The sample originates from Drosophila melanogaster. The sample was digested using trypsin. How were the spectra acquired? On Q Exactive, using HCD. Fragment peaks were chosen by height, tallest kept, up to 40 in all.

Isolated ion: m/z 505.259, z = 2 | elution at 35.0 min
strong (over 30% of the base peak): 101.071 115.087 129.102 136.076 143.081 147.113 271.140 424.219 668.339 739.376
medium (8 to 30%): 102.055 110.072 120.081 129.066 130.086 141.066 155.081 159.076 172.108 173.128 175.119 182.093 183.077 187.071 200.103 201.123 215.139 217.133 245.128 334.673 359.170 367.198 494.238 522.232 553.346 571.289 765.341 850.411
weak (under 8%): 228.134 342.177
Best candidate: AAQAPFGGYK, probability 99%
PTMs: none
Intensity explained: 77%
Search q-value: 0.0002
Peptide ends: one end was not made by the enzyme
Residues the ladder does not order: G8-Y9
Annotated peaks: y_1 +K (147.113), y_3 +GY (367.198), y_4 +G (424.219), y_5 +F (571.289), y_6 +P (668.339), y_6^2 (334.673), y_7 +A (739.376), b_2 +AA (143.081), b_3 +Q (271.140), b_4 +A (342.177), y_1-18 (129.102), y_1-17 (130.086), y_8-17 (850.411), a_2 (115.087), internal AQ-28 (172.108), internal AQ (200.103), internal PF-28 (217.133), internal PF (245.128), internal PFGG (359.170), internal PFGGY (522.232), Q immonium (101.071), F immonium (120.081), Y immonium (136.076)